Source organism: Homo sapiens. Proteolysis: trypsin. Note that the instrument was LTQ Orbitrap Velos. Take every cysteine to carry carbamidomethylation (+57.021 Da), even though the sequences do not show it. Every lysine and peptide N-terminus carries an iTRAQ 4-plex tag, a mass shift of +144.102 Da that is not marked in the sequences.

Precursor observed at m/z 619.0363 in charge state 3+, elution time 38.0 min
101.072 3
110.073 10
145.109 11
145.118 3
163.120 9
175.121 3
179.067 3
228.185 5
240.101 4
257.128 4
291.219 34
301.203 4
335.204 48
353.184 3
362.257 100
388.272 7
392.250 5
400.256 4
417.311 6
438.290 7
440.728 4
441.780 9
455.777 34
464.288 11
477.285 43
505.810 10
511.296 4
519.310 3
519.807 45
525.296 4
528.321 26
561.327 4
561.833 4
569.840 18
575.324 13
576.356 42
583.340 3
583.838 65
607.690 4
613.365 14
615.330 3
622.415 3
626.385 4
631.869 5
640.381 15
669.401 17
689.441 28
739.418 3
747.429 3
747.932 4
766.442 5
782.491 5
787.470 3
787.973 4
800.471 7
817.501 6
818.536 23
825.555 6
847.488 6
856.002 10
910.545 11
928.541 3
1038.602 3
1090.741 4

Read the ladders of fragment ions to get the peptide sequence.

Neutral precursor mass: 1854.087 Da, from m/z 619.0363 at charge 3+.

y series, C-terminal residue first, counted from water plus a proton (19.018):
y1 291.219: +272.201 = K(+144.10)
y2 362.257: +71.038 = A
y3 477.285: +115.028 = D
y4 576.356: +99.071 = V
y5 689.441: +113.085 = L/I
y6 817.501: +128.060 = Q
MH+ exceeds the last y ion by 1037.59, corresponding to unidentified residues

Beginning at a proton (1.007), read the b ions from the N-terminus:
b? 669.401: +668.394 = unidentified residues
b? 782.491: +113.090 = L/I
b? 910.545: +128.054 = Q
b? 1038.602: +128.057 = Q

Putting the steps together: [668.394 Da]LQQQLVDAK. This is not a full sequence. L stands for leucine or isoleucine, which have the same mass.

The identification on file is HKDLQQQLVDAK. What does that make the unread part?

[iTRAQ4plex]-HK[iTRAQ4plex]D weighs 668.385, for the gap of 668.394.
Its calculated mass is 1854.069 Da, and the precursor gives 1854.087.

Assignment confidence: 0.99
Ion assignments: 101.07 (imm(Q)), 110.07 (imm(H)), 145.11 (tag ion), 257.13 (QQ internal), 291.22 (y1), 335.20 (b3^2), 362.26 (y2), 455.78 (b5^2), 477.29 (y3), 511.30 (b6-17^2), 519.81 (b6^2), 575.32 (b7-17^2), 576.36 (y4), 583.84 (b7^2), 613.37 (p-17^3), 631.87 (b8-17^2), 640.38 (b8^2), 669.40 (b3), 689.44 (y5), 747.43 (b10^2), 747.93 (b10^2 isotope), 782.49 (b4), 787.47 (y11^2), 787.97 (y11^2 isotope), 800.47 (y6-17), 817.50 (y6), 910.55 (b5), 928.54 (y7-17), 1038.60 (b6)